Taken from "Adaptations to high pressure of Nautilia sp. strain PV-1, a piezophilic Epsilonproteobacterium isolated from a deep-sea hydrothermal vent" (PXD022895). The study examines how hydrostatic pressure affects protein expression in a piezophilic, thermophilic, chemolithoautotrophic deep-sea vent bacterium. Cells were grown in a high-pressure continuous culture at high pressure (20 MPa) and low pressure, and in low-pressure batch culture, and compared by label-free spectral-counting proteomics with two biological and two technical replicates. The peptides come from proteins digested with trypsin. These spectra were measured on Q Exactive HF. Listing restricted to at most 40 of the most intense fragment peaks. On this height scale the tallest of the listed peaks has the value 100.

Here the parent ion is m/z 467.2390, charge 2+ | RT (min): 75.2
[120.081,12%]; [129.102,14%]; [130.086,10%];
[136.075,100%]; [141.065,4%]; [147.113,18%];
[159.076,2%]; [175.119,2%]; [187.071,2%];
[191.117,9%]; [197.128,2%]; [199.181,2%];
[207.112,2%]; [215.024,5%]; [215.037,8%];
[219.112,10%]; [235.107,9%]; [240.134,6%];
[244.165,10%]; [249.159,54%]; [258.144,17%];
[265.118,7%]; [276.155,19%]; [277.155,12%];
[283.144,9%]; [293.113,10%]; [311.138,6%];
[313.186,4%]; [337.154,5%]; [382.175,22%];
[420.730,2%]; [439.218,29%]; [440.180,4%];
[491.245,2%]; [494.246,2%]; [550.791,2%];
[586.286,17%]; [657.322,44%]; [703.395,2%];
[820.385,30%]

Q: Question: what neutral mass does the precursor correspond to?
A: (m/z − 1.00728) × 2 = 932.463 Da.

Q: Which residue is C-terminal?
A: Lysine, K.

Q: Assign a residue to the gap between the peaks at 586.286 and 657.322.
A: The interval measures 71.036 and matches alanine (A), residue mass 71.037.

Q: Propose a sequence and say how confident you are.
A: IYAFYEK
Probability correct: 0.99
Next best: n/a

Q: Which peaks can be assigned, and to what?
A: 120.081 imm. F | 129.102 y1-H2O | 130.086 y1-NH3 | 136.075 imm. Y | 147.113 y1 | 191.117 int(AF-CO) | 207.112 int(YA-CO) | 219.112 int(AF) | 235.107 int(YA) | 249.159 a2 | 258.144 y2-H2O | 265.118 int(YE-CO) | 276.155 y2 | 277.155 b2 | 283.144 int(FY-CO) | 293.113 int(YE) | 311.138 int(FY) | 382.175 int(YAF) | 439.218 y3 | 440.180 int(FYE) | 586.286 y4 | 657.322 y5 | 820.385 y6

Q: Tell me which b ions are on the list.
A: b2.

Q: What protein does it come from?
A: C4-type zinc ribbon domain-containing protein (NAMH_1454, B9L658, Nautilia profundicola), residues 175 to 181.

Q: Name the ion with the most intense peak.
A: m/z 136.075 represents imm. Y, namely the immonium ion of tyrosine.

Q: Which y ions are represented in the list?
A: y1, y2, y3, y4, y5 and y6.